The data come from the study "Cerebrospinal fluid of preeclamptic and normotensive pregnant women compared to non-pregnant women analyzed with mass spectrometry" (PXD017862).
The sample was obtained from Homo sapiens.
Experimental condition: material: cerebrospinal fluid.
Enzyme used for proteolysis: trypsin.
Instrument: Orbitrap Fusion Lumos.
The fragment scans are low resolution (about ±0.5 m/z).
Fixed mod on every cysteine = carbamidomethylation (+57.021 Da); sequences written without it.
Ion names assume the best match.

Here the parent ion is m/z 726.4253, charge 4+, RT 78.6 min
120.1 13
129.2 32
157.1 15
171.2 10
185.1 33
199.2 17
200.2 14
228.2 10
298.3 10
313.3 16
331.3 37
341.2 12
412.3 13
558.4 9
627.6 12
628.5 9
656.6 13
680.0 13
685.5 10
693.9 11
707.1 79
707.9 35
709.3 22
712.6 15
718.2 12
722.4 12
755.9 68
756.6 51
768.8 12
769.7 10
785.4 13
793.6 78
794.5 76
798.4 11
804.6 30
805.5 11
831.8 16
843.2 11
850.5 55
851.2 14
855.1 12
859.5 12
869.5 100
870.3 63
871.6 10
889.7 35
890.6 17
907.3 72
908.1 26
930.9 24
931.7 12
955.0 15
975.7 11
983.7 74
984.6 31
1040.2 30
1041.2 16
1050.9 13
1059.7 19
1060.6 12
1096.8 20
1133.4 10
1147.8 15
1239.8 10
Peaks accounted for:
m/z 869.5: y24^3+
m/z 707.1: y19^3+
m/z 793.6: y21^3+
m/z 907.3: y25^3+
m/z 755.9: y20^3+
m/z 850.5: y23^3+
m/z 331.3: y2
m/z 889.7: y7
m/z 185.1: b2
m/z 930.9: y26^3+
m/z 1059.7: y19^2+
m/z 890.6: y7 M+1
m/z 313.3: y2-18
m/z 157.1: a2 or y1-18
m/z 712.6: b14^2+
m/z 785.4: b8
m/z 120.1: imm(F)
m/z 412.3: b5
m/z 975.7: y17^2+
m/z 298.3: b3
m/z 871.6: y7-18
m/z 1133.4: y20^2+
Interpretation: IALGGLLFPASNLRLPLVPALDGCLRR
Confidence: 99%
PTMs: only the fixed ones
Chemical formula: C132H224N38O33S
Calculated mass: 2901.6739 Da
Matched intensity: 46%
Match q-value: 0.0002
Protein match: Sex hormone-binding globulin (SHBG, P04278)
Taxon: Homo sapiens
Residues whose order the peaks leave open: P9-A10, S11-R14, L15-A20, L21-L25